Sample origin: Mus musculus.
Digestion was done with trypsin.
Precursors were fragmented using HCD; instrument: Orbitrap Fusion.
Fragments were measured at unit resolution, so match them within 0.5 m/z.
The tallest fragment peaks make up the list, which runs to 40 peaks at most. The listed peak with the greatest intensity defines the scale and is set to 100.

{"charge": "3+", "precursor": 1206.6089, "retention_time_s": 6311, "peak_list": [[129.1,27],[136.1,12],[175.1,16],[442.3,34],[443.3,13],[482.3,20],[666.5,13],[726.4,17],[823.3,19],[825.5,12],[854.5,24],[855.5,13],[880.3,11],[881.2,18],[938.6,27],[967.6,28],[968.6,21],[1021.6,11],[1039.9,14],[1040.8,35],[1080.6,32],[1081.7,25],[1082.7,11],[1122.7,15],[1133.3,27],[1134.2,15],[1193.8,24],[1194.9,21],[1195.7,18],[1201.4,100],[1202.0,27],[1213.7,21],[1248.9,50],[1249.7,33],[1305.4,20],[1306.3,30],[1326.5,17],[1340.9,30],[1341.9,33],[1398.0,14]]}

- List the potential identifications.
  - (pyro)-QIKETGANLAICQWGFDDEANHLLLQNGLPAVR | 0.99

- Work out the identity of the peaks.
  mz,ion
175.1,y1
442.3,y4
443.3,y4 13C
482.3,b4
726.4,y7
825.5,b8
854.5,y8
855.5,y8 13C
967.6,y9
968.6,y9 13C
1080.6,y10
1081.7,y10 13C
1122.7,b11
1133.3,y20^2+
1193.8,y11
1194.9,y11 13C
1248.9,y22^2+
1305.4,y23^2+
1326.5,b24^2+
1340.9,y24^2+

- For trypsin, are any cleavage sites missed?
  1 (after K3).

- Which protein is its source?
  T-complex protein 1 subunit epsilon (Cct5, P80316), residues 291 to 323.

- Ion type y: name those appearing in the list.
  y1, y4, y7, y8, y9, y10, y11, y20, y22, y23 and y24.

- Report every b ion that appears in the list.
  b4, b8, b11 and b24.